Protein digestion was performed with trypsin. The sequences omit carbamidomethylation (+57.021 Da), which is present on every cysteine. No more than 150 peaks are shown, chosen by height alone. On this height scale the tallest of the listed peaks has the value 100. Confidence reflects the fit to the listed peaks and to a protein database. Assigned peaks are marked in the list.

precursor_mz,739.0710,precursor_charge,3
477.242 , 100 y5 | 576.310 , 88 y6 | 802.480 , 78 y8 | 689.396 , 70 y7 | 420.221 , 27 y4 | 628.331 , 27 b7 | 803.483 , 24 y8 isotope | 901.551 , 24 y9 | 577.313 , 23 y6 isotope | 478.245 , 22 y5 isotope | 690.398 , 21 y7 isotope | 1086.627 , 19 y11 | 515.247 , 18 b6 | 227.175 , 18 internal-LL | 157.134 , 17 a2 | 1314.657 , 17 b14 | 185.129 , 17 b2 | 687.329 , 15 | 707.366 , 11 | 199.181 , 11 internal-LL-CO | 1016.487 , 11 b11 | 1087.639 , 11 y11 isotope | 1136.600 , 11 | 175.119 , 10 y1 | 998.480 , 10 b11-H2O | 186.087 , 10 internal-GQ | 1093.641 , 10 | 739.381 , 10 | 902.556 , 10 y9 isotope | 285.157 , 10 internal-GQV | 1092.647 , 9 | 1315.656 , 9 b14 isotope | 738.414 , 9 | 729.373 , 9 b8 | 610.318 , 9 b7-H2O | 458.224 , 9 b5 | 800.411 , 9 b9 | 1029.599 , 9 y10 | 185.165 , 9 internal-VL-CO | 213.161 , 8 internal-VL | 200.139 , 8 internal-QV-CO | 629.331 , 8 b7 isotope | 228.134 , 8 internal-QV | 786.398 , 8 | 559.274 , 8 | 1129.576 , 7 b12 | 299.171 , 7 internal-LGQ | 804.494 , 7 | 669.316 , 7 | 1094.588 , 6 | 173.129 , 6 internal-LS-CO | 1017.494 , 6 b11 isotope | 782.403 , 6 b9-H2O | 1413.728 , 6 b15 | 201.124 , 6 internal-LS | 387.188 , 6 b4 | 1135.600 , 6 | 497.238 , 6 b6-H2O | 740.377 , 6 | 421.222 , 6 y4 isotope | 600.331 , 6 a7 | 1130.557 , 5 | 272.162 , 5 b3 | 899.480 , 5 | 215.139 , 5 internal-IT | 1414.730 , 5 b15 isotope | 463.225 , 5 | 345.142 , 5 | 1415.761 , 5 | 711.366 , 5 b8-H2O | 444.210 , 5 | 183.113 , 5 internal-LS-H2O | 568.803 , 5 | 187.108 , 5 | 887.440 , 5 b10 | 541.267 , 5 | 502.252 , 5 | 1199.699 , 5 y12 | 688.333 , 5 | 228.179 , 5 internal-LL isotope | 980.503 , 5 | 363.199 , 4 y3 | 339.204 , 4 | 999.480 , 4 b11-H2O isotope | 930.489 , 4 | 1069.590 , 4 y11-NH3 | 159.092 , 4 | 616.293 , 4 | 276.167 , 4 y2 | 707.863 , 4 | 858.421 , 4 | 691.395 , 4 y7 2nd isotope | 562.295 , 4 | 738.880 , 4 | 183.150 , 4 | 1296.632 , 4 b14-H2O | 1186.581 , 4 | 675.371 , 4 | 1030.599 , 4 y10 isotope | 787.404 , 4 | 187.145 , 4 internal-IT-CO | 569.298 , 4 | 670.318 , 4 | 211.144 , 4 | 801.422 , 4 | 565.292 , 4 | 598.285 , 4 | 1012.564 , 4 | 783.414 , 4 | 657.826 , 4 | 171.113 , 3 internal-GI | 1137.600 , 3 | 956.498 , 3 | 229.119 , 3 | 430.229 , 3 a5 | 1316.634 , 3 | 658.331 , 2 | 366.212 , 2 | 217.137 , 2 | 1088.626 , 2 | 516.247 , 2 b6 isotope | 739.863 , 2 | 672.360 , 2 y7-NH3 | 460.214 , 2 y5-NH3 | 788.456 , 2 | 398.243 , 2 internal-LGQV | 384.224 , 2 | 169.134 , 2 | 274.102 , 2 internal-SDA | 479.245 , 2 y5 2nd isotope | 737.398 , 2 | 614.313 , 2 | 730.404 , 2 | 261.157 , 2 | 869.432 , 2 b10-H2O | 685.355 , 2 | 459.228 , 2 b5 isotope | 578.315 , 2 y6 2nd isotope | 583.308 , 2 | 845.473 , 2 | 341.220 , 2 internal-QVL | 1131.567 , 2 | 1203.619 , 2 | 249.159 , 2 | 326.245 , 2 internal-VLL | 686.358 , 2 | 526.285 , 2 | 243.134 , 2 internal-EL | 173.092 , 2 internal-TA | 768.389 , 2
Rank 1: ALSDAGITASELGQVLLVGGSTR (prob. 99%)
Chemical formula: C94H163N27O34 | Theoretical neutral mass: 2214.1856 Da | Bond coverage: 21 of 22 | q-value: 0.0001 | Measured neutral mass: 2214.191 Da